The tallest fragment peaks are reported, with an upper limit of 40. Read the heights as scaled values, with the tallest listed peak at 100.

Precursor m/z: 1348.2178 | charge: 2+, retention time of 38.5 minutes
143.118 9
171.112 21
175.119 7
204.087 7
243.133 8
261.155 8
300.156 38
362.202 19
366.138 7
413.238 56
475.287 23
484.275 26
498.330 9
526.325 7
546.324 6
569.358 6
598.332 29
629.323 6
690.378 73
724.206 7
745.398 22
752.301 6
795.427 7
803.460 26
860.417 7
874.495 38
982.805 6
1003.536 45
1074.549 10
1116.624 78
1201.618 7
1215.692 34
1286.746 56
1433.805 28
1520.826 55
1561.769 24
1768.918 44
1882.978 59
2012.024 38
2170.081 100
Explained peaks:
mz,ion
2170.081,y21
1116.624,y11
690.378,y7
1882.978,y18
413.238,b4
1286.746,y13
1520.826,y15
1003.536,y10
1768.918,y17
874.495,y9
2012.024,y19
300.156,b3
1215.692,y12
1433.805,y14
803.460,y8
1561.769,b15-18
475.287,y4
171.112,b2
362.202,y3
1074.549,b10
143.118,a2
498.330,a5
243.133,internal IE
261.155,y2
526.325,b5
795.427,b8-18
546.324,y5
Interpretation: GIELIASENFTSFAVIEALGSALTNK
Est. probability: 0.99
Modified residues: none
Elemental formula: C121H195N29O40
Calculated mass: 2694.4116 Da
Cleavages seen: 21 of 25

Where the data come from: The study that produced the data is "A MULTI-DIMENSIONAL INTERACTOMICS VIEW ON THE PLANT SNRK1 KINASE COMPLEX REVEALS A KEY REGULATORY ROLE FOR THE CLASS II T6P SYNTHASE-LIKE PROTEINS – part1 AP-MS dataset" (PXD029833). organism=Arabidopsis thaliana. Digestion enzyme: trypsin.